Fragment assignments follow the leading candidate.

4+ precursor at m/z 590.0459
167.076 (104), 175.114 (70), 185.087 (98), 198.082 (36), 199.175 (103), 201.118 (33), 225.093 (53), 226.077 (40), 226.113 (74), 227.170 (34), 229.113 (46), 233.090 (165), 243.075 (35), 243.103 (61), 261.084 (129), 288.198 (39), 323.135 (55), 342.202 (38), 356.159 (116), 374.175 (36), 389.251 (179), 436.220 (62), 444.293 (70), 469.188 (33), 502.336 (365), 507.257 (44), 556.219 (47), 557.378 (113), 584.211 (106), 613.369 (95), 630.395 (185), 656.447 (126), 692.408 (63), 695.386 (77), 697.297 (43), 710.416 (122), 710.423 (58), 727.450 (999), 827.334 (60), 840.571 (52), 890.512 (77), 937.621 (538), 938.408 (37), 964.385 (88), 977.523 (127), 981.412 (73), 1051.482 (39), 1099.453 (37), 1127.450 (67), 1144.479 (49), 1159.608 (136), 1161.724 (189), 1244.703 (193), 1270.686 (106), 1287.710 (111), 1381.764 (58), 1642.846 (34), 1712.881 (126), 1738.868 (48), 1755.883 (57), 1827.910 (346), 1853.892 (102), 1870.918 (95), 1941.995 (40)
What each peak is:
- y3, 389.251
- y4, 502.336
- y5, 630.395
- y6, 727.450
- y7, 890.512
- y10, 1287.710
- y14, 1755.883
- y15, 1870.918
- b3, 374.175
- y5-NH3, 613.369
- y6-NH3, 710.416
- y10-NH3, 1270.686
- y14-NH3, 1738.868
- y15-NH3, 1853.892
- internal-LLD, 342.202
- internal-AMEH, 469.188
Candidate: EMLLDAMEHPEK[+43.0058]YPQLTIR (confidence 0.65)
Measured neutral mass: 2356.154 Da

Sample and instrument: The sample was prepared from Enterobacter cloacae. Sample details: strain: ATCC 23355; material: cell lysate; extract: streptavidin enrichment of click-labelled proteins. The protein sample was treated with trypsin for digestion. Recorded on Q Exactive Plus. The software merged each recognised isotope cluster into one peak at charge 1.